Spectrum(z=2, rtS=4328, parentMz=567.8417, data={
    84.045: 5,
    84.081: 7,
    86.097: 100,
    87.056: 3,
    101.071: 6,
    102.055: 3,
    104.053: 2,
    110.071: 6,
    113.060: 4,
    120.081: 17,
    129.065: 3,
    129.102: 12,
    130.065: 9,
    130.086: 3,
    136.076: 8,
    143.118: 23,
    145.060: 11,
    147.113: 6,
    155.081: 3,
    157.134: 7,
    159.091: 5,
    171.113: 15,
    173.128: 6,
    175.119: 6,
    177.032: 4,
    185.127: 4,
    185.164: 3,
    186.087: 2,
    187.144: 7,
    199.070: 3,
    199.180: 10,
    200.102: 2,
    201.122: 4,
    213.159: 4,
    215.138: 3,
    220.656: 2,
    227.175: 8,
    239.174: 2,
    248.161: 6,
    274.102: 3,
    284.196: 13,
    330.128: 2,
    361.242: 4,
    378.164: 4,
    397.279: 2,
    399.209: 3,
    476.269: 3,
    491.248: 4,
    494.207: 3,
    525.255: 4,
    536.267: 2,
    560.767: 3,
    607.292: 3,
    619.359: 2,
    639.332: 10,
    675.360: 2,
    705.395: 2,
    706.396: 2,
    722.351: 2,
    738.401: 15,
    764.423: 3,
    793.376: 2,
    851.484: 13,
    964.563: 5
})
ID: GIILVYDITK (99%)
PTMs: none | Monoisotopic mass: 1133.6696 Da | Intensity explained: 64% | Backbone bonds with an ion: 8 of 9 | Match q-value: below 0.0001 | Organism: Homo sapiens | Stretches of unproven order: G1-I2
Annotated peaks: immonium K-17 = 84.08 | immonium L/I = 86.10 | y1-18 = 129.10 | y1-17 = 130.09 | immonium Y = 136.08 | a2 = 143.12 | y1 = 147.11 | b2 = 171.11 | internal-LV-28 = 185.16 | internal-IT-28 = 187.14 | internal-II-28 = 199.18 | internal-LV = 213.16 | internal-IT = 215.14 | internal-II = 227.18 | y2 = 248.16 | b3 = 284.20 | y3 = 361.24 | internal-VYD = 378.16 | b4 = 397.28 | y4 = 476.27 | internal-LVYD = 491.25 | y5 = 639.33 | y6 = 738.40 | y7 = 851.48 | y8 = 964.56

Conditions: Organism(s): Homo sapiens. Recorded for this sample: strain: HEK293; material: cell lysate; extract: GFP-Trap affinity pull-down. The enzyme used for digestion was trypsin. The peptide ions were fragmented by HCD; the mass spectrometer was Q Exactive HF-X.